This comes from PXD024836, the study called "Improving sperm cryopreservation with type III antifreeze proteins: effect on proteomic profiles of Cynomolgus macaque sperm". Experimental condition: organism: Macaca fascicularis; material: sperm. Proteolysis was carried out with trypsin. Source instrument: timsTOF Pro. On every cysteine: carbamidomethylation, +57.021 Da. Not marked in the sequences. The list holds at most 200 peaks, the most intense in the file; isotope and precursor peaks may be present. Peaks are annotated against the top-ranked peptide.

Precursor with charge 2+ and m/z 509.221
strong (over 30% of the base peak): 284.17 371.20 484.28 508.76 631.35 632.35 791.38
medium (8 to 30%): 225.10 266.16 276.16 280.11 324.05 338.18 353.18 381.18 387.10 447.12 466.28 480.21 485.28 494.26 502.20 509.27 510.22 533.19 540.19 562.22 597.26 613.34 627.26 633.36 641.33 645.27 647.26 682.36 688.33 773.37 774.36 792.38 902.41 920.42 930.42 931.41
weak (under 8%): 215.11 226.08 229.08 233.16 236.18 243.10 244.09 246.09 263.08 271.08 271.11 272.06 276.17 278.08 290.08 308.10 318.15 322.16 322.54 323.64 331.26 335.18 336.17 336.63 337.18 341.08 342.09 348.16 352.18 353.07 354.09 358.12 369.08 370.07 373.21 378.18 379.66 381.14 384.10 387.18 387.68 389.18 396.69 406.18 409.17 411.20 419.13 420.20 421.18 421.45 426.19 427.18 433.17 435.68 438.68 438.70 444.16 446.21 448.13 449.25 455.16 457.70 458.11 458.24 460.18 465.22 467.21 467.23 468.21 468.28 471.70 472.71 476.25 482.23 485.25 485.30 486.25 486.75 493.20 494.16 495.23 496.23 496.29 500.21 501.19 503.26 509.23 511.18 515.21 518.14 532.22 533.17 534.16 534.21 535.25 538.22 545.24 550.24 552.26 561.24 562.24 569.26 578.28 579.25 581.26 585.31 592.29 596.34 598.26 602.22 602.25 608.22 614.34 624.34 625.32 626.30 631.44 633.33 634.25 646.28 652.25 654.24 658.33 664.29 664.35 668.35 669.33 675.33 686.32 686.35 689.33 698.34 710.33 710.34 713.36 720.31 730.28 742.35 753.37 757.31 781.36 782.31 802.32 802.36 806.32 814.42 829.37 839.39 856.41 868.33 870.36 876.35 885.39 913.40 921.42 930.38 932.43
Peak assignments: {"631.35": "y5+", "484.28": "y4+", "371.20": "y3+", "284.17": "y2+", "791.38": "y6+", "632.35": "y5+ isotope", "792.38": "y6+ isotope", "387.10": "b3+", "353.18": "y3-H2O+", "613.34": "y5-H2O+", "466.28": "y4-H2O+", "774.36": "y6-NH3+", "633.36": "y5+ 2nd isotope", "338.18": "int. LSH", "266.16": "y2-H2O+", "485.28": "y4+ isotope", "920.42": "y7+", "902.41": "y7-H2O+", "773.37": "y6-H2O+", "647.26": "b5+", "369.08": "b3-H2O+", "614.34": "y5-H2O+ isotope", "370.07": "b3-NH3+", "534.16": "b4+", "387.18": "y6-H2O++", "921.42": "y7+ isotope", "485.25": "int. FLSH", "387.68": "y6-NH3++", "421.18": "int. CFL", "500.21": "prec-H2O++"}
Best hit: N(-17.03)ECFLSHK
Conf.: 90%
Runners-up: none in contention
Modifications: ammonia loss on N1; Monoisotopic mass: 1016.4386 Da; Share of listed intensity explained: 36%; Cleavages seen: 6 of 7; Neutral mass: 1016.427 Da